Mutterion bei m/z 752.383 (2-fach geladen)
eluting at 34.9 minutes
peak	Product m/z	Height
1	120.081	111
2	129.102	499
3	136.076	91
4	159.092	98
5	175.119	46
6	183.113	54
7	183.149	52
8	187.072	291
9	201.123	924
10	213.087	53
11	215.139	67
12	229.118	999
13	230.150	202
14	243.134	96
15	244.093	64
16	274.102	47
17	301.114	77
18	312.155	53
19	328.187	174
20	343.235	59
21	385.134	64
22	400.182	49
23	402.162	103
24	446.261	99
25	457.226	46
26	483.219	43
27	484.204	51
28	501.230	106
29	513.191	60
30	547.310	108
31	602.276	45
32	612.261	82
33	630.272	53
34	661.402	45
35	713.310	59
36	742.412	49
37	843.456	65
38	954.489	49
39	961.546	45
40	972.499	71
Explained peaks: 446.261 [y4] | 547.310 [y5] | 229.118 [b2] | 328.187 [b3] | 457.226 [b4] | 187.072 [y2-18] | 201.123 [a2] | 215.139 [internal IE-28] | 230.150 [internal TK] | 243.134 [internal IE] | 244.093 [internal DQ] | 274.102 [internal TGD] | 301.114 [internal GDQ] | 343.235 [internal TKI] | 400.182 [internal GDQV] | 402.162 [internal TGDQ]
ID: DLVETGDQVTKIEG (likely)
Measured neutral mass: 1502.751 Da

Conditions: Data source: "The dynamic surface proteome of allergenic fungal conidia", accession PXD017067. The study profiles surface-exposed and secreted proteins of allergenic fungal conidia by trypsin shaving, comparing the Aspergillus fumigatus surface proteome across growth temperatures and germination stages, and extends the comparison to Alternaria alternata, Penicillium rubens and Cladosporium herbarum. Sample conditions: organism: Alternaria alternata; material: resting conidia. The enzyme used for digestion was trypsin. The data come from Q Exactive.